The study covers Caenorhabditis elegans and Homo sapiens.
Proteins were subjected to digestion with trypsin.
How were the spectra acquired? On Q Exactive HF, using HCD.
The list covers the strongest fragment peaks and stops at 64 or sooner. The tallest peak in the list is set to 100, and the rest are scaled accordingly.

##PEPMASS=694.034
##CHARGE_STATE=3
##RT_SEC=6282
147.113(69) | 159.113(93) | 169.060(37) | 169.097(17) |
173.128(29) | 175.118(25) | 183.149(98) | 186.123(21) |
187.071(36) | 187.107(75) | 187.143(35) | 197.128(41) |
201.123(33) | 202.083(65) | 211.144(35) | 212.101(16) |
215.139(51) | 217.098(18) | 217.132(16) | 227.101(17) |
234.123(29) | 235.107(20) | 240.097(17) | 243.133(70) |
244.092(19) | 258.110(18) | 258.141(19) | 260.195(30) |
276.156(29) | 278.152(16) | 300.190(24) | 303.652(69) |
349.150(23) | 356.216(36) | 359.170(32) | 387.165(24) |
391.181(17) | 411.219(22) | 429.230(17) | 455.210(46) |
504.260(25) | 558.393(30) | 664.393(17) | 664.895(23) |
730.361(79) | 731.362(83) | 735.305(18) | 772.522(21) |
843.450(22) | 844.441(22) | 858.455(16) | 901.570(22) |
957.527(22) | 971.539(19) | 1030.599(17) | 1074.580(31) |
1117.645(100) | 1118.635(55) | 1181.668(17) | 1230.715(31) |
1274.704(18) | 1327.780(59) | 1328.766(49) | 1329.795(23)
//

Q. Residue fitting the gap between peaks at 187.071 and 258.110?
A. Spacing 71.039 -> alanine (A), residue mass 71.037.

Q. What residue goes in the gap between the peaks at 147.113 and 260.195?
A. The distance between the peaks is 113.082, which fits the residue mass of leucine or isoleucine (L/I), 113.084.

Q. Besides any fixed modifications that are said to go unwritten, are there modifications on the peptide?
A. Yes, it carries carbamidomethylation on K15.

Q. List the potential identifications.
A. EGAFSNFPISEETIK[Carbamidomethyl]LLK - good

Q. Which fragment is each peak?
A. 1117.645 -> y9, 147.113 -> y1, 1327.780 -> y11, 169.060 -> b2-H2O, 187.071 -> b2, 187.143 -> y3++, 359.170 -> internal-NFP, 1230.715 -> y10, 558.393 -> y4, 260.195 -> y2, 387.165 -> b4-H2O, 349.150 -> internal-FSN, 664.895 -> y11++ 13C, 901.570 -> y7, 772.522 -> y6, 258.110 -> b3, 735.305 -> b7-H2O, 664.393 -> y11++, 240.097 -> b3-H2O, 1030.599 -> y8

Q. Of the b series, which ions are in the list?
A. b2 and b3.

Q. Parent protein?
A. ATP-dependent RNA helicase DDX50 (DDX50, Q9BQ39, Homo sapiens), residues 136 to 153 (shared; other genes: 1).

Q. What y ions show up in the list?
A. y1, y2, y3, y4, y6, y7, y8, y9, y10 and y11.